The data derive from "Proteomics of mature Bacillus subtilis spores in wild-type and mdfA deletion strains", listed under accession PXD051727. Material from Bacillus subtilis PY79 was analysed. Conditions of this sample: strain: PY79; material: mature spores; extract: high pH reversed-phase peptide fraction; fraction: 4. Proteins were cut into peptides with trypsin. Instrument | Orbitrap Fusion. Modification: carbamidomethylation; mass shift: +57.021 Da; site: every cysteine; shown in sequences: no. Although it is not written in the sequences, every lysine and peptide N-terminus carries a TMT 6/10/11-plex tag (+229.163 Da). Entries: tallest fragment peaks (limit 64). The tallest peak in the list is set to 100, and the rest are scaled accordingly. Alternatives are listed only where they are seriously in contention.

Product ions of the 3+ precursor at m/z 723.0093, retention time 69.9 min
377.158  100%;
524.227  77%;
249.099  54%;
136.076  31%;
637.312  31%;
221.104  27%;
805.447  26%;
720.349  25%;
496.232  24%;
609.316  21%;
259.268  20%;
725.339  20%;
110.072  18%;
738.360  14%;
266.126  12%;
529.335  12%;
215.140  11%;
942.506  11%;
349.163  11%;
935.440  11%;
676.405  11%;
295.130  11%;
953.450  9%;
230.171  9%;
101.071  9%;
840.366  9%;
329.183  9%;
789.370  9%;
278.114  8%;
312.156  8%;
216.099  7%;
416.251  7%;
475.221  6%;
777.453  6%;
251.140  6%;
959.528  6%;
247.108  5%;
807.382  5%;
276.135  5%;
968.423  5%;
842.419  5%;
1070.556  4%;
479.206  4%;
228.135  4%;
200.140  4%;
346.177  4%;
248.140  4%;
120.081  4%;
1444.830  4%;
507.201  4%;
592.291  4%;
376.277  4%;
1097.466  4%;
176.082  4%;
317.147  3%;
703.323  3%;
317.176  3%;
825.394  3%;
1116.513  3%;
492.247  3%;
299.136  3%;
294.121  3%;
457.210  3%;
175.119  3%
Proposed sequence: WLFEHQEQN(+0.98)GSWYGR
Estimated confidence: confident, 99%
Also possible: none
Chemical formula: C97[13C]4H136N25[15N]O28
Calculated monoisotopic mass: 2166.0122 Da
Mass error: -2.8 ppm
Share of listed intensity explained: 24%
Bonds covered: 10 of 14
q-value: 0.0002
Precursor neutral mass: 2166.006 Da
Fragment annotation: immonium Y (136.076), b4 (805.447), y6 (725.339), immonium H (110.072), b2 (529.335), b5 (942.506), b3 (676.405), cleaved tag (230.171), immonium Q (101.071), y7 (840.366), b1 (416.251), a4 (777.453), y8 (968.423), b6 (1070.556), immonium F (120.081), y9 (1097.466), y1 (175.119)